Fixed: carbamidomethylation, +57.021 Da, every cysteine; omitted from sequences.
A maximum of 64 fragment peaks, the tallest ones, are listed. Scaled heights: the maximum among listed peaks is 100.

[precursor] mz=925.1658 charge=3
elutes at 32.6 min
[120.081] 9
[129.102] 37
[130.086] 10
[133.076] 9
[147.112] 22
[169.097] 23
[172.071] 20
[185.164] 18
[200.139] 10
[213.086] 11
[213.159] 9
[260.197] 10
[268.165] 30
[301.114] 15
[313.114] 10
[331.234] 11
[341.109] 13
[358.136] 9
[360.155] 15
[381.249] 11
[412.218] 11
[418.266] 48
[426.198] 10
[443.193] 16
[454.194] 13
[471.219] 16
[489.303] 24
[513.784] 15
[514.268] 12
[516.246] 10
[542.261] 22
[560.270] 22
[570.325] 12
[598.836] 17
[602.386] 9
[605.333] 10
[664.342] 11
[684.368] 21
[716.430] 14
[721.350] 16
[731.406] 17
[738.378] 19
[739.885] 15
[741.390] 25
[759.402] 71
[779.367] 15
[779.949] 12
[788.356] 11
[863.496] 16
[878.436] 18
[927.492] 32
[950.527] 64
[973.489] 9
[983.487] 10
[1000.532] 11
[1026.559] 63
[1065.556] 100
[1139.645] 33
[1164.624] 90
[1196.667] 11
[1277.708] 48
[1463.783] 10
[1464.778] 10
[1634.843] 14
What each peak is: 147.112: y1 +K; 260.197: y2 +I; 331.234: y3 +A; 418.266: y4 +S; 489.303: y5 +A; 602.386: y6 +L; 716.430: y7 +N; 863.496: y8 +F; 950.527: y9 +S; 1065.556: y10 +D; 1164.624: y11 +V; 1277.708: y12 +I; 1463.783: y14 +GE; 1634.843: y16 +GN; 200.139: b2 +KA; 412.218: b4 +PD; 759.402: b7 +FTV; 927.492: b9 +PA; 1026.559: b10 +V; 513.784: b10(2+); 1139.645: b11 +L; 570.325: b11(2+); 1196.667: b12 +G; 598.836: b12(2+); 684.368: b14(2+) +NG; 129.102: y1-H2O; 130.086: y1-NH3; 542.261: b5-NH3; 741.390: b7-H2O; 739.885: b15-H2O(2+); 731.406: a7; 169.097: internal AP; 172.071: internal GN; 185.164: internal VL-CO; 213.086: internal PD; 213.159: internal VL; 268.165: internal VPA; 301.114: internal NGE; 358.136: internal GNGE; 360.155: internal PDF; 381.249: internal PAVL; 560.270: internal PDFTV; 120.081: F immonium; 1464.778: y14 isotope
Proposed peptide: KAPDFTVPAVLGNGEIVDSFNLASAIK 0.99
PTMs: none
Molecular formula: C126H201N31O39
Theoretical neutral mass: 2772.4698 Da
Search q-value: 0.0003
Measured neutral mass: 2772.476 Da
Order not shown by the fragments: K1-A2, P3-D4, F5-V7, P8-A9

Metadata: Sample conditions: material: biological traces on historical clothing; extract: SDS-PAGE single band, trypsin digest. The digestion used trypsin. These spectra were measured on Orbitrap Astral.